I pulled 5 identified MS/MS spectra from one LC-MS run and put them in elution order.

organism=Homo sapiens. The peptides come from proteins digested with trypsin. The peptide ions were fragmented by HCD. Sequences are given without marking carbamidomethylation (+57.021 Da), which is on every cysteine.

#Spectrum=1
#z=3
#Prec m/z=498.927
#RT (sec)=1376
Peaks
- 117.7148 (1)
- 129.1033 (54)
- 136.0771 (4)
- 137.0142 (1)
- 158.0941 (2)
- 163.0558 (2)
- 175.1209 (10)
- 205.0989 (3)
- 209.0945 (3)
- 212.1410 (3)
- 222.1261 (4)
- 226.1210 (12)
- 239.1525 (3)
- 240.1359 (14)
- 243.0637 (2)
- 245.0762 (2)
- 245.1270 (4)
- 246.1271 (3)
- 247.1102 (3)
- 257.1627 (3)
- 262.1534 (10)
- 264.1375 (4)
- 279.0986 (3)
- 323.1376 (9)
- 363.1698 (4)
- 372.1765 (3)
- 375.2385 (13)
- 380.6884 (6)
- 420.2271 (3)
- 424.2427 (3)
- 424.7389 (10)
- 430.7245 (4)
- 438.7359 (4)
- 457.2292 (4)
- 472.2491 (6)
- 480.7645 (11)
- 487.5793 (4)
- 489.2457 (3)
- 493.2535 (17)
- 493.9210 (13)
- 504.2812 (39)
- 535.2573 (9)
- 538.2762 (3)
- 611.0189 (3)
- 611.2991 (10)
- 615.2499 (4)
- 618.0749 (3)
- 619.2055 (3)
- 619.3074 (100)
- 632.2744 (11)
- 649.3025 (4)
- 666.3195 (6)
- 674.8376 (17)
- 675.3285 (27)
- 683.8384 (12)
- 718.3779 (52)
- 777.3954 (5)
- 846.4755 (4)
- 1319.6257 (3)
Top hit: KQYN[Deamidated]NKVDEISR, 0.98
Peaks accounted for:
immonium Y 136.0771
y1-NH3+ 158.0941
y1+ 175.1209
b2-H2O+ 239.1525
b2-NH3+ 240.1359
y2-NH3+ 245.1270
b2+ 257.1627
y2+ 262.1534
int YN[Deamidated] 279.0986
y3+ 375.2385
b6-NH3++ 380.6884
b3+ 420.2271
b7++ 438.7359
y8-NH3++ 472.2491
y8++ 480.7645
parent-NH3+++ 493.2535
y4+ 504.2812
b4+ 535.2573
y9++ 538.2762
y10-NH3++ 611.2991
y5+ 619.3074
b5-NH3+ 632.2744
b5+ 649.3025
y11-H2O++ 674.8376
y11-NH3++ 675.3285
y11++ 683.8384
y6+ 718.3779
b6+ 777.3954
y7+ 846.4755

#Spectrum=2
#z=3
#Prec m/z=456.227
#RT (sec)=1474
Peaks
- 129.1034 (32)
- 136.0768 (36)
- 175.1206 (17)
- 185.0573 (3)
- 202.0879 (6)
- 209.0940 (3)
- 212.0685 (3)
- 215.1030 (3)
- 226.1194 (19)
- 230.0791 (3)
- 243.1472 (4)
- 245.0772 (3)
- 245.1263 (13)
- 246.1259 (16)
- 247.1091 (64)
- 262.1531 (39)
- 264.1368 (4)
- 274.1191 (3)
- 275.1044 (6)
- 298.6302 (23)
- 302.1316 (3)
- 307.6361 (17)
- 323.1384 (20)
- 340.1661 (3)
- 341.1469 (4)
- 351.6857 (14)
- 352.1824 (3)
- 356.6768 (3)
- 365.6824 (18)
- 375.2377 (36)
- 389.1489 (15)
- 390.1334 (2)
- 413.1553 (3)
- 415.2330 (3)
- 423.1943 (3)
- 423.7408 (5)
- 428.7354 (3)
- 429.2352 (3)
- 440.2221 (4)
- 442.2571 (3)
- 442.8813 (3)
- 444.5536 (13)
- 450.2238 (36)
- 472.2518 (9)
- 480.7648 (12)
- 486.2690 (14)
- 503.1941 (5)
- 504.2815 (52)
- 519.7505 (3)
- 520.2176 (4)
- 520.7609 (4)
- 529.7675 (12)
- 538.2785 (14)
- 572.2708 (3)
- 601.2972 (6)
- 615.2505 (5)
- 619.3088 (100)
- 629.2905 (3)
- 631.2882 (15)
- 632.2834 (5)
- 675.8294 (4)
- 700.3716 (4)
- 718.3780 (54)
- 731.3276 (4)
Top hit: QYN[Deamidated]NKVDEISR, 0.95
Peaks accounted for:
immonium Y 136.0768
y1+ 175.1206
int VD 215.1030
int N[Deamidated]N 230.0791
int NK 243.1472
int DE 245.0772
y2-NH3+ 245.1263
y2+ 262.1531
a2+ 264.1368
b2-H2O+ 274.1191
b2-NH3+ 275.1044
b6-H2O++ 365.6824
y3+ 375.2377
b3-H2O+ 389.1489
b3-NH3+ 390.1334
b7-H2O++ 423.1943
y7++ 423.7408
parent-H2O+++ 450.2238
y8-NH3++ 472.2518
y8++ 480.7648
y4-H2O+ 486.2690
b4-H2O+ 503.1941
y4+ 504.2815
y9-NH3++ 529.7675
y9++ 538.2785
y5-H2O+ 601.2972
y5+ 619.3088
b5-H2O+ 631.2882
y6-H2O+ 700.3716
y6+ 718.3780

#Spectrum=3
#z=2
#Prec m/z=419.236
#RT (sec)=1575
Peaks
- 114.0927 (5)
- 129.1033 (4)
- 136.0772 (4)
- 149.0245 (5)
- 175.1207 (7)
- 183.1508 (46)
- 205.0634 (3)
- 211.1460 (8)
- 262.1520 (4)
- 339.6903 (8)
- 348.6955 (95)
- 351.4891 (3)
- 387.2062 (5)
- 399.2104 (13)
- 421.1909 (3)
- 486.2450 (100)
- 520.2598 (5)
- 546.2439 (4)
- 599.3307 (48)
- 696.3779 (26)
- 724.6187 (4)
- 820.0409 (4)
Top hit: [Acetyl]-VPLSHSR, 0.99
Peaks accounted for:
a1+ 114.0927
y1+ 175.1207
a2+ 211.1460
y2+ 262.1520
y6-H2O++ 339.6903
y6++ 348.6955
y3+ 399.2104
y4+ 486.2450
y5+ 599.3307
y6+ 696.3779

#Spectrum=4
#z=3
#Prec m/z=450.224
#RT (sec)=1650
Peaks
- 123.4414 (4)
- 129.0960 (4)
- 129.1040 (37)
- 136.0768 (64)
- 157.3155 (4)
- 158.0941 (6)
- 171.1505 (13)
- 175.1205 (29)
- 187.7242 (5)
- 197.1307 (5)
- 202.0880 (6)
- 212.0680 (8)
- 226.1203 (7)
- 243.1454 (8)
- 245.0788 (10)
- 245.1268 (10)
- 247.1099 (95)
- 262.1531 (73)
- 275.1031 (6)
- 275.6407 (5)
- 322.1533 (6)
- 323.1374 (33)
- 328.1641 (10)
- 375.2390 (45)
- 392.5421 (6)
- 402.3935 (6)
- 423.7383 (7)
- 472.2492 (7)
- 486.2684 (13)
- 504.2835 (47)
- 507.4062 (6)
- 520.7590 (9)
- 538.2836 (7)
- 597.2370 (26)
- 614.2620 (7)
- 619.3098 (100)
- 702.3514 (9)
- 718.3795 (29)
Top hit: [Gln->pyro-Glu]-QYNNKVDEISR, 0.99
Peaks accounted for:
immonium Y 136.0768
y1-NH3+ 158.0941
y1+ 175.1205
int NK 243.1454
int DE 245.0788
y2-NH3+ 245.1268
a2+ 247.1099
y2+ 262.1531
b2+ 275.1031
y3+ 375.2390
y7++ 423.7383
y8-NH3++ 472.2492
y4-H2O+ 486.2684
y4+ 504.2835
b5-NH3+ 614.2620
y5+ 619.3098
y6+ 718.3795

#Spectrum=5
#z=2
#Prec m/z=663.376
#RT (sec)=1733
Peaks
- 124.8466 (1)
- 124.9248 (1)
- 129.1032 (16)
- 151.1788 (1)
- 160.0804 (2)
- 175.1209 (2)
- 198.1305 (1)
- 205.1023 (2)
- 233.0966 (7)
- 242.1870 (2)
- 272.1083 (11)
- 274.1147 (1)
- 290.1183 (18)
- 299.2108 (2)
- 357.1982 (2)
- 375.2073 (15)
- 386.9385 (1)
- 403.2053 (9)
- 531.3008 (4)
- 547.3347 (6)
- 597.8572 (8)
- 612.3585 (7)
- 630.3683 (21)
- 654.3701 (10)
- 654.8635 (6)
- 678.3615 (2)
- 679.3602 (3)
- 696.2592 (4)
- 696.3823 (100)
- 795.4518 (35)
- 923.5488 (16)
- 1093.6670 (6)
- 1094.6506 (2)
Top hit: MTGLKVPLSHSR, 0.99
Peaks accounted for:
y1+ 175.1209
a2+ 205.1023
b2+ 233.0966
int LK 242.1870
b3-H2O+ 272.1083
b3+ 290.1183
int GLK 299.2108
a4+ 375.2073
b4+ 403.2053
b5+ 531.3008
y10++ 547.3347
y11++ 597.8572
b6-H2O+ 612.3585
b6+ 630.3683
parent-H2O++ 654.3701
parent-NH3++ 654.8635
y6-H2O+ 678.3615
y6-NH3+ 679.3602
y6+ 696.3823
y7+ 795.4518
y8+ 923.5488
y10+ 1093.6670